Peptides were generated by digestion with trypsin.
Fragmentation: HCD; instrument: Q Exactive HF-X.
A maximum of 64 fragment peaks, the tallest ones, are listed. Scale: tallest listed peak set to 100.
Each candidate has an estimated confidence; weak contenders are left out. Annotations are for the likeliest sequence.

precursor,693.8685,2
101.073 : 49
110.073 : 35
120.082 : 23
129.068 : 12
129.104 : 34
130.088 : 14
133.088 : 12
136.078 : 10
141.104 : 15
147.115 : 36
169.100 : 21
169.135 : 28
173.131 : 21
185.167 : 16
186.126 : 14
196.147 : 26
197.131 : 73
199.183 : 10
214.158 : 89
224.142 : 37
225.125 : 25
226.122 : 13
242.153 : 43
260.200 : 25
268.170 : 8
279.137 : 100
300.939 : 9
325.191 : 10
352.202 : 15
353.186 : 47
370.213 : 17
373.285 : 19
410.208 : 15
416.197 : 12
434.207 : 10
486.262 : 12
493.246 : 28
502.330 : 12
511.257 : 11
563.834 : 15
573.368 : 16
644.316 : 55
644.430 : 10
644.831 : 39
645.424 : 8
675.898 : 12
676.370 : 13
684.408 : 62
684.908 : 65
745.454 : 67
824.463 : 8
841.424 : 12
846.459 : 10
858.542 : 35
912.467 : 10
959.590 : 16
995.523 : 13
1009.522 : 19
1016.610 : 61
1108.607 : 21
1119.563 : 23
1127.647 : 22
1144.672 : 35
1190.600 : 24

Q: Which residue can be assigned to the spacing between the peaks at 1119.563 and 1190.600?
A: The gap is 71.037, which matches alanine (A), residue mass 71.037.

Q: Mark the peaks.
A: y2 (279.137), y3 (416.197), y7 (846.459), y10 (1119.563), y11 (1190.600), b2 (197.131), b3 (268.170), b4 (325.191), b9 (824.463), a2 (169.135), int(PAG) (226.122), imm(H) (110.073), imm(F) (120.082), imm(Y) (136.078)

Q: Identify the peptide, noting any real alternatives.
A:
#1 VPAGSEGLIFHPY (prob. 99%)

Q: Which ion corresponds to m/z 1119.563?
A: m/z 1119.563 = y10; the last 10 residues (GSEGLIFHPY), charge 1+.